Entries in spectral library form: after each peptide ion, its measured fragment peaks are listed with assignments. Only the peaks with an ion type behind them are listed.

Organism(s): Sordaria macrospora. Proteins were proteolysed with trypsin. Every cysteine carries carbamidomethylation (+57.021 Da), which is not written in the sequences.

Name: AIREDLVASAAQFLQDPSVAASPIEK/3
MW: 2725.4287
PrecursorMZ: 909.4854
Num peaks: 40
233.165 4 int(FL-CO)
242.150 2 int(LQ)
244.093 6 int(QD)
258.146 2 y2-H2O+
261.161 3 int(FL)
266.152 2 int(PSV-H2O)
276.157 3 y2+
284.161 2 int(PSV)
340.187 4 int(PIE)
347.171 2 int(AQF)
355.197 2 int(PSVA)
357.175 5 int(LQD)
427.220 2 int(SPIE)
486.292 37 y4+
504.244 3 int(FLQD)
573.324 21 y5+
585.301 5 b5+
644.360 14 y6+
698.383 11 b6+
715.397 28 y7+
797.450 23 b7+
814.468 6 y8+
868.493 16 b8+
901.506 6 y9+
937.513 24 b9-H2O+
955.517 11 b9+
998.552 100 y10+
1008.537 22 b10-H2O+
1026.551 33 b10+
1097.592 39 b11+
1113.579 40 y11+
1223.630 1 y12-H2O+
1224.616 10 y12-NH3+
1225.643 36 b12+
1241.636 24 y12+
1354.718 19 y13+
1372.733 26 b13+
1457.801 4 a14+
1485.804 12 b14+
1728.884 14 b16+
Conf.: secure